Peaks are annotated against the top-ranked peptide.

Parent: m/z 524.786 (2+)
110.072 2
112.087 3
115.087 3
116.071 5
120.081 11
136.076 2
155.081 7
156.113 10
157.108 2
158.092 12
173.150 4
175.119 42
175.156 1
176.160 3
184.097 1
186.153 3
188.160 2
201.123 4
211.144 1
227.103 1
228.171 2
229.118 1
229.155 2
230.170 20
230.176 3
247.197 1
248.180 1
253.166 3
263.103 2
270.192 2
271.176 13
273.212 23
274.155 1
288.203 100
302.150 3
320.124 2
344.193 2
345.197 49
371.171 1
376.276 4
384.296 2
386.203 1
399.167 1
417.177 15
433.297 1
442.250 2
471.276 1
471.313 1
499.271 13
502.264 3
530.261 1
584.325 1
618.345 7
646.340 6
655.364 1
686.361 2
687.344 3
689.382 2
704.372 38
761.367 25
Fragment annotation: 175.119 y1 +R; 288.203 y2 +L; 704.372 y6; 345.197 b1 +[TMT6plex]-D; 442.250 b2 +P; 499.271 b3 +G; 646.340 b4 +F; 761.367 b5 +D; 157.108 y1-H2O; 158.092 y1-NH3; 270.192 y2-H2O; 271.176 y2-NH3; 386.203 y3-NH3; 686.361 y6-H2O; 687.344 y6-NH3; 471.276 a3; 618.345 a4; 155.081 internal PG; 201.123 internal DL-CO; 229.118 internal DL; 263.103 internal FD; 302.150 internal PGF; 320.124 internal GFD; 417.177 internal PGFD; 530.261 internal PGFDL; 112.087 imm R-NH3; 120.081 imm F; 230.170 intact tag
Possible identities:
- [TMT6plex]-DPGFDLR (prob. 0.99)
Modified residues: a TMT 6/10/11-plex tag on the N-terminus
Formula: C44[13C]4H74N11[15N]O14
Matched intensity: 81%
Cleavages seen: 6 of 6
Source protein: Ester hydrolase C11orf54 (C11orf54, Q9H0W9)
Location: 257-263
Precursor neutral mass: 1047.557 Da

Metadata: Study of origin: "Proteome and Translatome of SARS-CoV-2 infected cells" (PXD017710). The sample was prepared from Homo sapiens. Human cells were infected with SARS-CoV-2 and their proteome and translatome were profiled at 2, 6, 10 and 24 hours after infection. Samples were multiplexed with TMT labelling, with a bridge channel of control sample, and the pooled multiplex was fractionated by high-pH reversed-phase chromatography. Conditions of this sample: run type: fraction series; material: cells; fraction: 2. Digestion was done with trypsin. The measurements used Q Exactive HF as the mass spectrometer and HCD for fragmentation.